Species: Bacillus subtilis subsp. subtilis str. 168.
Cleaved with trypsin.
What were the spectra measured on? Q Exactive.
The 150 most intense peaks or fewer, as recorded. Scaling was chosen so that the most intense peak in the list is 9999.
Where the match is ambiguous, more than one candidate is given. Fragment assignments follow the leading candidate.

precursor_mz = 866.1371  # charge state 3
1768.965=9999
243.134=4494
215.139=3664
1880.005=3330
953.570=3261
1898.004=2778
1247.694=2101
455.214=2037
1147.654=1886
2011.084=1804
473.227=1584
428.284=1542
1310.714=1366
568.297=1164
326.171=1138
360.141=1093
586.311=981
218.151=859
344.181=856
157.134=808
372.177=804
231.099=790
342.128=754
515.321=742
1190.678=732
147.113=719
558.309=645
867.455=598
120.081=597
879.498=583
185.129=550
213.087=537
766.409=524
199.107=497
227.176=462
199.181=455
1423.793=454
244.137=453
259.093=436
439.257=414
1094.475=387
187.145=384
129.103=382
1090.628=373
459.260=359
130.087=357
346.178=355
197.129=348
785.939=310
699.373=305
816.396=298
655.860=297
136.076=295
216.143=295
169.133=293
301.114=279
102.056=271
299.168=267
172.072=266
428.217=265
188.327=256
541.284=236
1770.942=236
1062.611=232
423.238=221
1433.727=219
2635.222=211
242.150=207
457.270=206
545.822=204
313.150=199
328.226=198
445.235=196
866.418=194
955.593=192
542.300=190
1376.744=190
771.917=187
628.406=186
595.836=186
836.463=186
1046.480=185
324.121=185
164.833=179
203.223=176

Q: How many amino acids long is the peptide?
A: Residue count: 23.

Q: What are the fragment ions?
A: 147.113 y1 +K, 218.151 y2 +A, 428.284 y4 +PL, 515.321 y5 +S, 628.406 y6 +I, 953.570 y9 +PVE, 1090.628 y10 +H, 545.822 y10^2, 1147.654 y11 +G, 1310.714 y12 +Y, 655.860 y12^2, 1423.793 y13 +I, 785.939 y14^2 +F, 836.463 y15^2 +T, 1768.965 y16 +P, 1898.004 y17 +Q[Deamidated], 2011.084 y18 +I, 243.134 b2 +IE, 372.177 b3 +E, 473.227 b4 +T, 586.311 b5 +L, 129.103 y1-18, 130.087 y1-17, 1880.005 y17-18, 455.214 b4-18, 568.297 b5-18, 215.139 a2, 344.181 a3, 157.134 internal-LA-28, 169.133 internal-PV-28, 185.129 internal-LA, 197.129 internal-PV, 199.107 internal-PT, 199.181 internal-LI-28, 213.087 internal-ET-18, 227.176 internal-LI, 231.099 internal-ET, 259.093 internal-EE, 326.171 internal-PVE, 328.226 internal-TLI, 342.128 internal-EET-18, 346.178 internal-PTF, 360.141 internal-EET, 439.257 internal-PVEI, 457.270 internal-ETLI, 459.260 internal-PTFI, 102.056 E immonium, 120.081 F immonium, 136.076 Y immonium, 216.143 a2+i, 244.137 b2+i

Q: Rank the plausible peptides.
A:
1) IEETLIQ[Deamidated]PTFIYGHPVEISPLAK [very likely, 90%]
2) IEETLIQPTFIYGHPVEISPLAK selected as M+1 [long shot, 10%]
The extra dalton could be deamidation or an isotope peak.

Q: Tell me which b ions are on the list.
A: b2, b3, b4 and b5.

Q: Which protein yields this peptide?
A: Lysine--tRNA ligase (lysS, P37477), residues 375 to 397.

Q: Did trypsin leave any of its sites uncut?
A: Zero.

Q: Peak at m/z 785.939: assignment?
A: The peak at m/z 785.939 is y14^2: the last 14 residues (FIYGHPVEISPLAK), charge 2+.